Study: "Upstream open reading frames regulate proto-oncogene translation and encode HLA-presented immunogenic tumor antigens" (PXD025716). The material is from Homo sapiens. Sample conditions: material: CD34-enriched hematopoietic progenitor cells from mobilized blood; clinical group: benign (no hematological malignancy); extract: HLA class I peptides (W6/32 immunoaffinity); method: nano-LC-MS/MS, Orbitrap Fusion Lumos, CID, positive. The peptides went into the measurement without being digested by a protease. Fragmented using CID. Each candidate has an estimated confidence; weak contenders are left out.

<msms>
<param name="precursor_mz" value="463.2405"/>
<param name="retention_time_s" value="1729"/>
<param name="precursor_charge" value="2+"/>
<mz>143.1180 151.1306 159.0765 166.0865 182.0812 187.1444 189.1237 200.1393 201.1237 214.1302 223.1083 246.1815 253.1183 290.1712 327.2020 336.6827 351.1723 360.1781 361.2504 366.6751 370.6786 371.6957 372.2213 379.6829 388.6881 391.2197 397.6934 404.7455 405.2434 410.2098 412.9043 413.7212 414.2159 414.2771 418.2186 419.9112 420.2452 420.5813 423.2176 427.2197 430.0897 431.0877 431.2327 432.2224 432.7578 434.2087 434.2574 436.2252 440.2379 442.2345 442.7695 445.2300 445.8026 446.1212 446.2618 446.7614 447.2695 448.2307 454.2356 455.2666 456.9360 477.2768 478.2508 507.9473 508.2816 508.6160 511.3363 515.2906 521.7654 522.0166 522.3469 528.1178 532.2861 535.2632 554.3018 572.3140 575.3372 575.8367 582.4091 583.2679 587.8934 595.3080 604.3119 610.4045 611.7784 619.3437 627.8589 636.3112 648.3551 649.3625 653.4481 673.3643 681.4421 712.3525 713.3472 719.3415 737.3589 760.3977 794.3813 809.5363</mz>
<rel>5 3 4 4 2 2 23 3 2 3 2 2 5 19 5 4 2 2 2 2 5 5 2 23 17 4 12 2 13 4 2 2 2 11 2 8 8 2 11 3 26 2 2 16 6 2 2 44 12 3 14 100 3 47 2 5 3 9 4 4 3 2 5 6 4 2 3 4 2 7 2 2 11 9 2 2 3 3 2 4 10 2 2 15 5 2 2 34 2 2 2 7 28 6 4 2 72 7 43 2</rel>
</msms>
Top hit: GRFSSTTGL
Confidence: 0.99
Modified residues: none; Elemental formula: C39H64N12O14; Monoisotopic mass: 924.4665 Da; Backbone bonds with an ion: 6 of 8; Source protein: cAMP-dependent protein kinase catalytic subunit PRKX (PRKX, P51817); Stretches of unproven order: G1-R2, F3-S4
Matched peaks: y2 = 189.1237, b2 = 214.1302, y3 = 290.1712, b7-H2O 2+ = 360.1781, b8-H2O 2+ = 388.6881, y4 = 391.2197, b8 2+ = 397.6934, b4 = 448.2307, prec-H2O 2+ = 454.2356, y5 = 478.2508, b5 = 535.2632, b6 = 636.3112, y7 = 712.3525, b7-H2O = 719.3415, b7 = 737.3589, b8 = 794.3813